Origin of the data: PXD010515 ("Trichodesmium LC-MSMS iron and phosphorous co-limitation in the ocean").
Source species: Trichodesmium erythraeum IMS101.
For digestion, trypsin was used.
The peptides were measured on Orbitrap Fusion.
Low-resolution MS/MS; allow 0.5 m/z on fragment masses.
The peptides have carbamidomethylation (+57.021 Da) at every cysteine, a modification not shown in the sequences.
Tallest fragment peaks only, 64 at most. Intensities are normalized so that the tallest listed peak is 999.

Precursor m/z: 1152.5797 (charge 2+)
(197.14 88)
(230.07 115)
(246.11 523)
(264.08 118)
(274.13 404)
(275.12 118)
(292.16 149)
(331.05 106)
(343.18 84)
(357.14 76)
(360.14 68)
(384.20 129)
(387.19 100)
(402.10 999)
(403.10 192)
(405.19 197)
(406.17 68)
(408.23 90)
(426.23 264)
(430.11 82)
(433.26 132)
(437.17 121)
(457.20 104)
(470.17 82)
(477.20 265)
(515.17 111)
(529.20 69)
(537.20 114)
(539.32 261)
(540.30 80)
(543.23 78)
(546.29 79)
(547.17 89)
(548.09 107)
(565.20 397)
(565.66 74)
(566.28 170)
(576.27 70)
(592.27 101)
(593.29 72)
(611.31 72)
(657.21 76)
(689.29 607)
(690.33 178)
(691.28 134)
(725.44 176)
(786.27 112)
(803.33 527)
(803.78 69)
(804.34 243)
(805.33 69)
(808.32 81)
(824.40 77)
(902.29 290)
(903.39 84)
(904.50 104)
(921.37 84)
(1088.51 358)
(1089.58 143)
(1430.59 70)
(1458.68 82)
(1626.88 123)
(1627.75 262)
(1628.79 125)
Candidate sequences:
  CIQYLPVTQIWVNPDCGLK (99%)
Modifications: only the fixed ones
Elemental formula: C104H162N26O29S2
Precursor mass error: +0.3 ppm
Cleavages seen: 11 of 18
Species: Trichodesmium erythraeum
Fragment ions:
(197.14 88) "unknown"
(230.07 115) "unknown"
(246.11 523) "a2"
(264.08 118) "unknown"
(274.13 404) "b2"
(275.12 118) "unknown"
(292.16 149) "unknown"
(331.05 106) "unknown"
(343.18 84) "unknown"
(357.14 76) "unknown"
(360.14 68) "unknown"
(384.20 129) "b3-H2O"
(387.19 100) "unknown"
(402.10 999) "b3"
(403.10 192) "b3 13C"
(405.19 197) "unknown"
(406.17 68) "unknown"
(408.23 90) "unknown"
(426.23 264) "unknown"
(430.11 82) "unknown"
(433.26 132) "unknown"
(437.17 121) "unknown"
(457.20 104) "unknown"
(470.17 82) "unknown"
(477.20 265) "y4"
(515.17 111) "unknown"
(529.20 69) "unknown"
(537.20 114) "a4"
(539.32 261) "unknown"
(540.30 80) "unknown"
(543.23 78) "unknown"
(546.29 79) "unknown"
(547.17 89) "b4-H2O"
(548.09 107) "b4-NH3"
(565.20 397) "b4"
(565.66 74) "unknown"
(566.28 170) "unknown"
(576.27 70) "unknown"
(592.27 101) "y5"
(593.29 72) "unknown"
(611.31 72) "unknown"
(657.21 76) "unknown"
(689.29 607) "y6"
(690.33 178) "y6 13C"
(691.28 134) "unknown"
(725.44 176) "unknown"
(786.27 112) "y7-NH3"
(803.33 527) "y7"
(803.78 69) "unknown"
(804.34 243) "unknown"
(805.33 69) "unknown"
(808.32 81) "unknown"
(824.40 77) "unknown"
(902.29 290) "y8"
(903.39 84) "y8 13C"
(904.50 104) "unknown"
(921.37 84) "unknown"
(1088.51 358) "y9"
(1089.58 143) "y9 13C"
(1430.59 70) "y12"
(1458.68 82) "unknown"
(1626.88 123) "y14"
(1627.75 262) "unknown"
(1628.79 125) "unknown"